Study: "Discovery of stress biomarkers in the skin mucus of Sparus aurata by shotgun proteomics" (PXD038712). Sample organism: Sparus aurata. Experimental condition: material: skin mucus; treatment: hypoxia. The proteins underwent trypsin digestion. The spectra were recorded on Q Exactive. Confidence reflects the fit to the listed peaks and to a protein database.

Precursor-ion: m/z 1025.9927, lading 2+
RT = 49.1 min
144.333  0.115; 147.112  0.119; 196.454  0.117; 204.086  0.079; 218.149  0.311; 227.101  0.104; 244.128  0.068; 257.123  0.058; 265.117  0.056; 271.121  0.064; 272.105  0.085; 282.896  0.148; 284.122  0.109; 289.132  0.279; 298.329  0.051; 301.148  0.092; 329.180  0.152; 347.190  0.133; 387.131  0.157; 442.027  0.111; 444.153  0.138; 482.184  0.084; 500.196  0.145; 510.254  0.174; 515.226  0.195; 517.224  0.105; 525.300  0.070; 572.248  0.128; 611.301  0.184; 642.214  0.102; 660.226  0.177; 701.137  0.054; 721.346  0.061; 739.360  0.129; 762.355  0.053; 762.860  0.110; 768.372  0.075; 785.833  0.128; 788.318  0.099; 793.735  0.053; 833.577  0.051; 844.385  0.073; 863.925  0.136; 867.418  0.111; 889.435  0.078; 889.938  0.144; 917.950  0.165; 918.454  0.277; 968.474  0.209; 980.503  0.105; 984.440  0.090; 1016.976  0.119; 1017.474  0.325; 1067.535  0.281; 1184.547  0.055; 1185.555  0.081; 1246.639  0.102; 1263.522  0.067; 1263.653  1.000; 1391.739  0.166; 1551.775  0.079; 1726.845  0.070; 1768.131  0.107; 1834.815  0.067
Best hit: DTGPEC[Carbamidomethyl]KPVSLQQTYEAK - confident, 99%
Mods: carbamidomethylation on C6 | Chemical formula: C87H139N23O32S | Calculated monoisotopic mass: 2049.9677 Da | Explained intensity: 75% | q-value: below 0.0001 | Protein: Septin (SEPTIN10, A0A671WNI0) | Protein positions: 333-350 | Species: Sparus aurata | Measured neutral mass: 2049.971 Da | Residues the ladder does not order: P4-E5, P8-V9
Annotated peaks:
147.112  y1
218.149  y2
347.190  y3
510.254  y4
611.301  y5
739.360  y6
867.418  y7
980.503  y8
1067.535  y9
1263.653  y11
1391.739  y12
1551.775  y13
889.435  y15^2+
917.950  y16^2+
968.474  y17^2+
500.196  b5
660.226  b6
788.318  b7
984.440  b9
1184.547  b11
329.180  y3-H2O
721.346  y6-H2O
482.184  b5-H2O
642.214  b6-H2O
762.355  b14-H2O^2+
844.385  b15-NH3^2+
1016.976  p-H2O^2+
1017.474  p-NH3^2+
227.101  internal PE
257.123  internal QQ
265.117  internal TY
284.122  internal GPE
289.132  internal C[Carbamidomethyl]K
387.131  internal PEC[Carbamidomethyl]
444.153  internal GPEC[Carbamidomethyl]
515.226  internal PEC[Carbamidomethyl]K
525.300  internal PVSLQ
889.938  y15^2+ iso1
918.454  y16^2+ iso1
1185.555  b11 iso1